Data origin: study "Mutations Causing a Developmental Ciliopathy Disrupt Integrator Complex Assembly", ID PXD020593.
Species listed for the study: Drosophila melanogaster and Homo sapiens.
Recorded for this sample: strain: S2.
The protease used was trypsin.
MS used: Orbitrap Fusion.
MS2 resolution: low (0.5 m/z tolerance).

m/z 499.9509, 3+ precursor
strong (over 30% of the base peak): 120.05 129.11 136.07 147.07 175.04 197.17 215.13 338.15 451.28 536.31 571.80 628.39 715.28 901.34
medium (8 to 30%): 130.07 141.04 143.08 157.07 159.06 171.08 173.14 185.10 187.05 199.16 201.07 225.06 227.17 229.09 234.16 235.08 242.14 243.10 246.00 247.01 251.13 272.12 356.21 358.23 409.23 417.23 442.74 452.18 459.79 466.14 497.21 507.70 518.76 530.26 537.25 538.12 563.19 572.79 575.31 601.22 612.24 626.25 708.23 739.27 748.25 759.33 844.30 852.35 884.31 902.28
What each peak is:
ion	m/z
y1 +R	175.04
y3 +NK	417.23
y4 +I	530.26
y5 +A	601.22
y6 +N	715.28
y7 +E	844.30
y8 +G	901.34
y8(2+)	451.28
y9(2+) +L	507.70
y10(2+) +G	536.31
y11(2+) +A	571.80
y12(2+) +L	628.39
b2 +EL	243.10
b3 +L	356.21
b2-H2O	225.06
b3-H2O	338.15
b5-H2O	466.14
a2	215.13
y8 iso1	902.28
Candidates, best first: {"ELLAGLGENAINKR": "99%"}
Mods: none | Molecular formula: C64H112N20O21 | Theoretical neutral mass: 1496.8311 Da | Error: -0.1 ppm | Share of listed intensity explained: 45% | Cleavages seen: 11 of 13 | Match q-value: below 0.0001 | Protein: SD09427p (U4-U6-60K, Q9VVI0) | Protein positions: 164-177